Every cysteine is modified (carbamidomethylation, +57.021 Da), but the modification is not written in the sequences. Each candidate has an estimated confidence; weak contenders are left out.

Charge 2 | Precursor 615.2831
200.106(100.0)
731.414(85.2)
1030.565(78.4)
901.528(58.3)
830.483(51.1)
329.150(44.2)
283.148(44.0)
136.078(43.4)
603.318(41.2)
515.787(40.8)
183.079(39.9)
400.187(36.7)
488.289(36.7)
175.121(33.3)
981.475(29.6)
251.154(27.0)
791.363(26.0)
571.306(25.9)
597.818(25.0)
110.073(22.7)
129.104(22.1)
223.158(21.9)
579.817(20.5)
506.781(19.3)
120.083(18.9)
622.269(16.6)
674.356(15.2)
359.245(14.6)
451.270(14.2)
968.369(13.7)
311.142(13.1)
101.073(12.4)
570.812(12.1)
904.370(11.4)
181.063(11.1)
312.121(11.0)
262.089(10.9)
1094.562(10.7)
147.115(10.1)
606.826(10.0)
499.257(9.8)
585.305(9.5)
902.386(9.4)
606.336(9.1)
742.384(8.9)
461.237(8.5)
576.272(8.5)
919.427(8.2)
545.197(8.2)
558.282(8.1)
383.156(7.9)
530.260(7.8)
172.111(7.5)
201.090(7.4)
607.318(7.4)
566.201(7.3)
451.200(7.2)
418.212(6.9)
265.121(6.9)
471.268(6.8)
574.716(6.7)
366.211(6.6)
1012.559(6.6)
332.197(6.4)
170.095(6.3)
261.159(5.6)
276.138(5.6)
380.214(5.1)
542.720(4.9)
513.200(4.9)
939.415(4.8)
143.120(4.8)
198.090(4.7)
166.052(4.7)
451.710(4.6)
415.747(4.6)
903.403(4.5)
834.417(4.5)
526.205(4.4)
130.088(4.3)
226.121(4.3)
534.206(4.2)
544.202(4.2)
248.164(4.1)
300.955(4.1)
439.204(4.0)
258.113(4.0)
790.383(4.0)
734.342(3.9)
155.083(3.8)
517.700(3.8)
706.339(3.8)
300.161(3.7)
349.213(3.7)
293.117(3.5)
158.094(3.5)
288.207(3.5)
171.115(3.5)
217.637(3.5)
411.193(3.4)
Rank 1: YFQGGTN[+0.9840]EANK
Estimated confidence: 0.90
Next best: -
Modified residues: deamidation on N7
Error: +12.7 ppm
Matched intensity: 16%
Bonds covered: 8 of 10
Neutral mass: 1228.552 Da
Ions assigned:
  147.115 y1 +K
  261.159 y2 +N
  332.197 y3 +A
  461.237 y4 +E
  576.272 y5 +N[+0.9840]
  734.342 y7 +GT
  791.363 y8 +G
  919.427 y9 +Q
  311.142 b2 +YF
  439.204 b3 +Q
  129.104 y1-H2O
  130.088 y1-NH3
  283.148 a2
  101.073 imm. Q
  120.083 imm. F
  136.078 imm. Y

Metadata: Sample details: material: bacterial cells; medium: meat simulation medium; time: exponential growth phase. Protein cleavage by trypsin. The spectra come from Q Exactive HF-X, and fragmentation was by HCD.